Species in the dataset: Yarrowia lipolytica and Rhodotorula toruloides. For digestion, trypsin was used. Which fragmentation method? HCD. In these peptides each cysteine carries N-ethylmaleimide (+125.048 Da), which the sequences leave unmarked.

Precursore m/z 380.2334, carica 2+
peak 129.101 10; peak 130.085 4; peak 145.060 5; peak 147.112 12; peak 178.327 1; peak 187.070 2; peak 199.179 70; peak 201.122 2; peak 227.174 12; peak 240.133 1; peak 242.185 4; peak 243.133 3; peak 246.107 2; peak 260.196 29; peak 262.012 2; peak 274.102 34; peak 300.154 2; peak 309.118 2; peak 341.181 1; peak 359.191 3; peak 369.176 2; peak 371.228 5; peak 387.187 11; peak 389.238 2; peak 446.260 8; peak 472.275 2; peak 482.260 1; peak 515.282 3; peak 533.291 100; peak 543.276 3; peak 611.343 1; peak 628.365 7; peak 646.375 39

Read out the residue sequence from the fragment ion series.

The precursor m/z of 380.2334 at charge 2+ translates to a neutral mass of 758.452 Da.

With water plus a proton (19.018) as the starting point, the y ladder from the C-terminus reads:
y1 147.112: +128.094 = K
y2 260.196: +113.084 = L/I
y3 389.238: +129.042 = E
y4 446.260: +57.022 = G
y5 533.291: +87.031 = S
y6 646.375: +113.084 = L/I
Whole peptide (MH+) minus the last y ion: 113.08 = L/I

Here is the b series, read from the N-terminus and starting from a proton (1.007):
b2 227.174: +226.167 = perhaps L/I + L/I
b4 371.228: +144.054 = perhaps G + S (order unknown)
Spacing between the final b ion and MH+ minus water: 370.22 = an unassigned stretch

The peptide that matches is LLSGELK, with a calculated mass of 758.454 Da. The mass differences alone cannot distinguish L from I.

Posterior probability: 99%
Annotation: 147.112 y1 | 260.196 y2 | 389.238 y3 | 446.260 y4 | 533.291 y5 | 646.375 y6 | 227.174 b2 | 371.228 b4 | 129.101 y1-H2O | 130.085 y1-NH3 | 242.185 y2-H2O | 515.282 y5-H2O | 628.365 y6-H2O | 482.260 b5-H2O | 199.179 a2 | 145.060 SG internal | 187.070 GE internal | 201.122 LS internal | 243.133 EL internal | 274.102 SGE internal | 300.154 GEL internal | 387.187 LSGE internal